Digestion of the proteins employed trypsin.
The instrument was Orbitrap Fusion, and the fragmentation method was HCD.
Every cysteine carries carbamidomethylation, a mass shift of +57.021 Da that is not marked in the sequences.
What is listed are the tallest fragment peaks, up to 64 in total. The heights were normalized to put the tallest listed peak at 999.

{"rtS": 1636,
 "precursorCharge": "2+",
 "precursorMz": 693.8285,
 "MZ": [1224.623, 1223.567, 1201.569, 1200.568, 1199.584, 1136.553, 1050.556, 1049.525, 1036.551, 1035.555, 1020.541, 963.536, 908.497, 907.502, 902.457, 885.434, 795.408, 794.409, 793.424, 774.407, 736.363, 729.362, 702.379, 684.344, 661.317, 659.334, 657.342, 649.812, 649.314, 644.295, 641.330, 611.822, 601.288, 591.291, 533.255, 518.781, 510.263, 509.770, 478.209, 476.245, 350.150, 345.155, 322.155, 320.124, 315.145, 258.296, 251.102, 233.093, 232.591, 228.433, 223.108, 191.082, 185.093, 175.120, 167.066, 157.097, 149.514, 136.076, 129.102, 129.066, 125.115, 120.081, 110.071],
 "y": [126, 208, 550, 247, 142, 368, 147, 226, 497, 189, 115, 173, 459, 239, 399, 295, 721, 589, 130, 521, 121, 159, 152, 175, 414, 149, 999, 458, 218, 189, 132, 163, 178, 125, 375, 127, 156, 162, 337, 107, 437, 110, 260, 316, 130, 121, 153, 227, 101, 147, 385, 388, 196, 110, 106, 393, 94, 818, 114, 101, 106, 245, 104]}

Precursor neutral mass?
The value is 1385.642 Da, the product of (m/z − 1.00728) and 2.

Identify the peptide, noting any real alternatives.
- YSSFQIQGEAEK, 0.99

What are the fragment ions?
* 136.076 = Y immonium
* 774.407 = y7
* 661.317 = y6
* 902.457 = y8
* 223.108 = a2
* 533.255 = y5
* 1136.553 = y10
* 320.124 = b3-H2O
* 885.434 = y8-NH3
* 322.155 = y6-H2O++
* 120.081 = F immonium
* 233.093 = b2-H2O
* 1049.525 = y9
* 644.295 = y6-NH3
* 251.102 = b2
* 129.102 = y1-H2O

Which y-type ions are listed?
y5, y6, y7, y8, y9 and y10.

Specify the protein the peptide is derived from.
Ficolin-2 (Fcn2, P57756), residues 213 to 224; number of other genes with the same peptide: 1.

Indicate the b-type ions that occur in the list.
b2.

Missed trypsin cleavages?
None were missed.